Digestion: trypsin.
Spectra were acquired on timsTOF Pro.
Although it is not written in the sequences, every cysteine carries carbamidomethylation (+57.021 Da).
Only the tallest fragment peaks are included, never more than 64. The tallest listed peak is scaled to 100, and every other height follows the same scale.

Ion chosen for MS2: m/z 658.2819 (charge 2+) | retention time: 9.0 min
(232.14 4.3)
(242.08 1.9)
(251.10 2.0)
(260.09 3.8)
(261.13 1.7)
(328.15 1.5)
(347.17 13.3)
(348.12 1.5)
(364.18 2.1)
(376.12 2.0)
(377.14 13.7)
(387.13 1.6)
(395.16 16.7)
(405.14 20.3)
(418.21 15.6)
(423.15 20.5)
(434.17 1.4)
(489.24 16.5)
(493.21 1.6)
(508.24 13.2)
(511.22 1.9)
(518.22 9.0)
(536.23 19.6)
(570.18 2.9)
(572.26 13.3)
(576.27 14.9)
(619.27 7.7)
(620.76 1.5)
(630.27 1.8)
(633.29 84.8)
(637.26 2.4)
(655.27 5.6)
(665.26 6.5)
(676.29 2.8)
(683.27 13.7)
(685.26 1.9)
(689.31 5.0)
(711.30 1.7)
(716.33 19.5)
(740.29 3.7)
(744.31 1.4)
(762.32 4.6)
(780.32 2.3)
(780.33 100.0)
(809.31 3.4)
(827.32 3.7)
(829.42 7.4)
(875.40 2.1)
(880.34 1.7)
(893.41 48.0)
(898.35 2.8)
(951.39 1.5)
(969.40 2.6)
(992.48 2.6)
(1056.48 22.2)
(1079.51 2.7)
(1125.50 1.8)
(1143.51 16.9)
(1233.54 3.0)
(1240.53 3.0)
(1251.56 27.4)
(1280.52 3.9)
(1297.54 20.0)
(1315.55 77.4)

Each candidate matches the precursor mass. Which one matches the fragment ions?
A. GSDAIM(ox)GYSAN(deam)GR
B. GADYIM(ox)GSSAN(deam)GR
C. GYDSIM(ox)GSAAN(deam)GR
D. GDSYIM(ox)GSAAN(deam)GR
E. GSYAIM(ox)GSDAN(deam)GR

D

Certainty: very strong, 99%
Peak identities: y2 at 232.14 | y3 at 347.17 | y4 at 418.21 | y5 at 489.24 | y6 at 576.27 | y7 at 633.29 | y8 at 780.33 | y9 at 893.41 | y10 at 1056.48 | y11 at 1143.51 | y11(2+) at 572.26 | b3 at 260.09 | b4 at 423.15 | b5 at 536.23 | b6 at 683.27 | b7 at 740.29 | b8 at 827.32 | b9 at 898.35 | b10 at 969.40 | y8-CH4SO at 716.33 | y8-H2O at 762.32 | y9-CH4SO at 829.42 | y9-H2O at 875.40 | y10-CH4SO at 992.48 | y11-CH4SO at 1079.51 | y11-H2O at 1125.50 | y12-H2O at 1240.53 | y12-H2O(2+) at 620.76 | b3-H2O at 242.08 | b4-H2O at 405.14 | b5-H2O at 518.22 | b6-CH4SO at 619.27 | b6-H2O at 665.26 | b7-CH4SO at 676.29 | b8-H2O at 809.31 | b9-H2O at 880.34 | b10-H2O at 951.39 | a4 at 395.16 | a5 at 508.24 | a6 at 655.27 | parent at 1315.55 | IM(ox) internal at 261.13 | SYI internal at 364.18 | SYIM(ox) internal at 511.22